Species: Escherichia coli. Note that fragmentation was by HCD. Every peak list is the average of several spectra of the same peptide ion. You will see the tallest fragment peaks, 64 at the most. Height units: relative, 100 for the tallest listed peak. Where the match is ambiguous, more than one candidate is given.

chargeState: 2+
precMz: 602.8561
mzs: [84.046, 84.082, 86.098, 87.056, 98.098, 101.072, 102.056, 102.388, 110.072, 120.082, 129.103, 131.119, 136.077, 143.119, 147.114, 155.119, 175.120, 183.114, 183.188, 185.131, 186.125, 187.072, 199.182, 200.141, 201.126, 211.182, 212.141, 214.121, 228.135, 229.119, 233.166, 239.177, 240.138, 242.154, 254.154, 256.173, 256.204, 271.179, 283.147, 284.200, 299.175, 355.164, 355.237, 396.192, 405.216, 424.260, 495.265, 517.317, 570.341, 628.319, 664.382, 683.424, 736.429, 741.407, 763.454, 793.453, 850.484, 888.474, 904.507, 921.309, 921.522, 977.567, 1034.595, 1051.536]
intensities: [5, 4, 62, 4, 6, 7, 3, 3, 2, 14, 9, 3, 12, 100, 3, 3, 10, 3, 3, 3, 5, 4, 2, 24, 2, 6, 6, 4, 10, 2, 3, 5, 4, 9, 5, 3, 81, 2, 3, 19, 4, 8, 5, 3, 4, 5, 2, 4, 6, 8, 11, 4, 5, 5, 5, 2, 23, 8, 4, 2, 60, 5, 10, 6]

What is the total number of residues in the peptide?
The peptide is 10 residues long.

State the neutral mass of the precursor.
1203.698 Da, from (m/z − 1.00728) × 2.

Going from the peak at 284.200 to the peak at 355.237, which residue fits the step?
The match is alanine (A): gap 71.037, residue mass 71.037.

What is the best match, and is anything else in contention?
(cam)-LLASVFQTLR (very high, 99%)

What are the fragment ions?
84.046 -> immonium Q-NH3, 86.098 -> immonium L/I, 101.072 -> immonium Q, 120.082 -> immonium F, 143.119 -> a1, 175.120 -> y1, 185.131 -> int LA, 256.204 -> a2, 271.179 -> y2-NH3, 284.200 -> b2, 355.237 -> b3, 405.216 -> int ASVF, 424.260 -> b4-H2O, 517.317 -> y4, 664.382 -> y5, 763.454 -> y6, 850.484 -> y7, 921.522 -> y8

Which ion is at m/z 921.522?
The annotation at m/z 921.522 is y8, which stands for the last 8 residues (ASVFQTLR), charge 1+.

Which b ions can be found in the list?
b2 and b3.